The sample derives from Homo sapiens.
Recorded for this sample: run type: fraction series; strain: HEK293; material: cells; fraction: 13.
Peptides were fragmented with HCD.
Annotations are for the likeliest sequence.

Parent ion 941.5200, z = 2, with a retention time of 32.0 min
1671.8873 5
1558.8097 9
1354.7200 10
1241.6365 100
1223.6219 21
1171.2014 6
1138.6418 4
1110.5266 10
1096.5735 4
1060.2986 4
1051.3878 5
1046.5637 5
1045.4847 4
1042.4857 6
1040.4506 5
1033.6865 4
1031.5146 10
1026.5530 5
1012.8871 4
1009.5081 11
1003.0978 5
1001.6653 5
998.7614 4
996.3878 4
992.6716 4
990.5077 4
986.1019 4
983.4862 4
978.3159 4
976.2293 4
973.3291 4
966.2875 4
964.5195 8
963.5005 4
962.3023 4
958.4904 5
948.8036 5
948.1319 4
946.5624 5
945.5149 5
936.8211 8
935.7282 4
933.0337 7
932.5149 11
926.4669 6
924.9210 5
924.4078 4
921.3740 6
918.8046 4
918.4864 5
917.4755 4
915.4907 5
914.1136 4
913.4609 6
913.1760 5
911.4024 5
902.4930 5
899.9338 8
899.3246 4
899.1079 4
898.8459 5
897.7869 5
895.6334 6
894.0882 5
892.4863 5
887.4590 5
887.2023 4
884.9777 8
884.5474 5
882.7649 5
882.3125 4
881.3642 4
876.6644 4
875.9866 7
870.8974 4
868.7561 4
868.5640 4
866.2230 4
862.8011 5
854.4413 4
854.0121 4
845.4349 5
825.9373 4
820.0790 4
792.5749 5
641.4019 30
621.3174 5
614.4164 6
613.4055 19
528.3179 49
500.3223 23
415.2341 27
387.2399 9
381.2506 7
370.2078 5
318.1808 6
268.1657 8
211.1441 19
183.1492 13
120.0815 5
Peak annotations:
120.0815 imm F
183.1492 a2+
211.1441 b2+
268.1657 internal PIG
318.1808 internal IGF
370.2078 y3+
381.2506 b4+
415.2341 internal PIGF
500.3223 a5+
528.3179 b5+
613.4055 a6+
621.3174 y12++
641.4019 b6+
845.4349 y8+
884.9777 y17++
932.5149 precursor-H2O++
1138.6418 b11+
1223.6219 y12-H2O+
1241.6365 y12+
1354.7200 y13+
1558.8097 y15+
1671.8873 y16+
Best candidate: IPIGFIPLGETSSLSHTL (0.99)
Mods: none; Calculated monoisotopic mass: 1881.0248 Da; Intensity explained: 50%; Source protein: Acylglycerol kinase, mitochondrial (AGK, Q53H12); Residues: 147-164; Taxon: Homo sapiens; Neutral mass: 1881.025 Da; Residues whose order the peaks leave open: P7-E10, S12-S15, H16-L18